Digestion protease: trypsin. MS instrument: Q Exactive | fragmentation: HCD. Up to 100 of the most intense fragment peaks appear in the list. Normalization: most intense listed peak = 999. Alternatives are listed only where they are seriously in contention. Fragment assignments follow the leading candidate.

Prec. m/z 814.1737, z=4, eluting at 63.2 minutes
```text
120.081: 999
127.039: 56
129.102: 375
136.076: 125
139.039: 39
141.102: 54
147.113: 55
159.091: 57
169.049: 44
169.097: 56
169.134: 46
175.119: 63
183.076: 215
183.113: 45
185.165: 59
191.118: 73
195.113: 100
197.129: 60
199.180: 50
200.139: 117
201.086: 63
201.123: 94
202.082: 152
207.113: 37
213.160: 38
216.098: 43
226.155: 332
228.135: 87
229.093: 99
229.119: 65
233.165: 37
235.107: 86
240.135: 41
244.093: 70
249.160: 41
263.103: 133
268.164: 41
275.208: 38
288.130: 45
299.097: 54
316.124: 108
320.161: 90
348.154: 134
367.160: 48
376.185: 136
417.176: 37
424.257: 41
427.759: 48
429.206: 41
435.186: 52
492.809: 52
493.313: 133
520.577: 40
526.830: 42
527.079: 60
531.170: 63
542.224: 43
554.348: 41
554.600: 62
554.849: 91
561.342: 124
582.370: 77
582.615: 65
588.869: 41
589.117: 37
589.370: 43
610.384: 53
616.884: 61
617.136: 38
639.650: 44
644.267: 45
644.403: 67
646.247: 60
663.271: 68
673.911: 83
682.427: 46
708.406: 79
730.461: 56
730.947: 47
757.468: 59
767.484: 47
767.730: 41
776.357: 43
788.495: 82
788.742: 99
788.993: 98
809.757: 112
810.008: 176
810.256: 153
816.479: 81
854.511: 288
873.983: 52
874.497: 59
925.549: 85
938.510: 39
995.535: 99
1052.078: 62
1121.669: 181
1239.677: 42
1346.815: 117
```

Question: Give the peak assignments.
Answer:
147.113 y1
275.208 y2
854.511 y7
427.759 y7^2
925.549 y8
1121.669 y10
561.342 y10^2
1346.815 y12
673.911 y12^2
730.461 y13^2
816.479 y15^2
873.983 y16^2
938.510 y17^2
995.535 y18^2
1052.078 y19^2
1239.677 y22^2
201.086 b2
348.154 b3
435.186 b4
663.271 b6
776.357 b7
129.102 y1-18
183.076 b2-18
417.176 b4-18
646.247 b6-17
320.161 a3
268.164 PVA internal
316.124 SNN internal
376.185 IFD internal
429.206 SNNI internal
493.313 PKPVA internal
708.406 PPKEQK internal
120.081 Imm-F

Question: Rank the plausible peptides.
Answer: [Acetyl]-SAFSNNIFDLLNEDGDIPKPVAPPKEQKK
Probability: 0.99

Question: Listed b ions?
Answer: b2, b3, b4, b6 and b7.

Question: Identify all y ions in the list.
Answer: y1, y2, y7, y8, y10, y12, y13, y15, y16, y17, y18, y19 and y22.

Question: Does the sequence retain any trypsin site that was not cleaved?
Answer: 2; cleavage was missed after K25 and K28.

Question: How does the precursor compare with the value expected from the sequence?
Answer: Since the calculated m/z is 814.1739, the error works out to -0.3 ppm.